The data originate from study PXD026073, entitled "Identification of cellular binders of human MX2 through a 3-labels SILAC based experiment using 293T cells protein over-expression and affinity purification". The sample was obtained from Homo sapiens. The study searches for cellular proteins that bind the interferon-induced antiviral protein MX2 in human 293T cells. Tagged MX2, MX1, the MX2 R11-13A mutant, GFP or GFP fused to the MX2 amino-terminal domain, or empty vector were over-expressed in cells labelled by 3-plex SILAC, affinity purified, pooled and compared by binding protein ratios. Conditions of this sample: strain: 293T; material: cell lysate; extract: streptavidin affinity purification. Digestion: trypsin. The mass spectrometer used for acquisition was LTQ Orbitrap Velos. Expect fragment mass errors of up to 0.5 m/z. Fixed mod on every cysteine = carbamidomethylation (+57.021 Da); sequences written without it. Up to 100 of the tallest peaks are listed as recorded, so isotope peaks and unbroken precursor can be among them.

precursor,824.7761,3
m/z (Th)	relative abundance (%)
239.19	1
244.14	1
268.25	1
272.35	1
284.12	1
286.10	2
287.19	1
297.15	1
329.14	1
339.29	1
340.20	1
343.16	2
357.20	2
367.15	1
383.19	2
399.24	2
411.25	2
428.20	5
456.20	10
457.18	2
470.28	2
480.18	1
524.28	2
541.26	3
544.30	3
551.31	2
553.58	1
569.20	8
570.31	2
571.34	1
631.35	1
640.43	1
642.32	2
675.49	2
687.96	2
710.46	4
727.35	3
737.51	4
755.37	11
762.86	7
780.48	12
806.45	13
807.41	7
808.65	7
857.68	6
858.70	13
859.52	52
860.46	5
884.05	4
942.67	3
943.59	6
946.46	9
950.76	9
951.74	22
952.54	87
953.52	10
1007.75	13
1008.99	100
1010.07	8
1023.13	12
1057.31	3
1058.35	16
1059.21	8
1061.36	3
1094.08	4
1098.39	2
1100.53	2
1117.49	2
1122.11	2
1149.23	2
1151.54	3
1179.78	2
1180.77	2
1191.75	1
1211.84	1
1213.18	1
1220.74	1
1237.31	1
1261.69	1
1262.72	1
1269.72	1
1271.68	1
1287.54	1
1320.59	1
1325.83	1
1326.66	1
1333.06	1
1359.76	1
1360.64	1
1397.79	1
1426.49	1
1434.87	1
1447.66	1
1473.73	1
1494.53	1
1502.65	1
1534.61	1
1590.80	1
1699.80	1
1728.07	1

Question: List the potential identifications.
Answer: LGDAVIWGTGQLFQAQQDLLHR[Label:13C(6)]
Confidence: secure
Next best: none

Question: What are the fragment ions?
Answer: b4 357.20, a5 428.20, b5 456.20, b5 M+1 457.18, y4 544.30, b6 569.20, b6 M+1 570.31, a7 727.35, b7-18 737.51, b7 755.37, y13^2 780.48, y15^2 859.52, y16-18^2 943.59, y16^2 952.54, y17^2 1008.99, y18^2 1058.35, y19^2 1094.08, b11 1098.39, y20^2 1151.54

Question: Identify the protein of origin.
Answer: Nuclear pore complex protein Nup160 (NUP160, Q12769), residues 744 to 765.